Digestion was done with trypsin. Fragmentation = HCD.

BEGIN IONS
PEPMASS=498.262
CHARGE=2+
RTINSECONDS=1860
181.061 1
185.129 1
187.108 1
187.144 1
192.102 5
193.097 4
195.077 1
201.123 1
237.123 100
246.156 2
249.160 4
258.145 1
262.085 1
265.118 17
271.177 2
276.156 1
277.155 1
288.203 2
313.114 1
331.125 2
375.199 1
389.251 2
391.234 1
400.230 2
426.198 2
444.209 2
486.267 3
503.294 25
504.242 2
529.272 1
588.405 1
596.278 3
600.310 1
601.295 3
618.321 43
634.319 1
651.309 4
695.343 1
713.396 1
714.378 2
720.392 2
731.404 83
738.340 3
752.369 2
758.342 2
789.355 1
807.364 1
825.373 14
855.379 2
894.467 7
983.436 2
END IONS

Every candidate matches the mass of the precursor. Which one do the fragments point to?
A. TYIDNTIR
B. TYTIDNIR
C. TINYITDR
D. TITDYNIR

A, i.e. TYIDNTIR. How many b and y ions does each candidate match? 7 for A, 4 for B, 1 for C and 2 for D.

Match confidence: 99%
Interpreted peaks: a2 (237.123), int. YI-CO (249.160), b2 (265.118), y2-NH3 (271.177), int. YI (277.155), y2 (288.203), int. DNT-H2O (313.114), int. DNT (331.125), y3 (389.251), int. IDNT (444.209), y4-NH3 (486.267), y4 (503.294), y5-H2O (600.310), y5-NH3 (601.295), y5 (618.321), y6-H2O (713.396), y6-NH3 (714.378), y6 (731.404), y7 (894.467)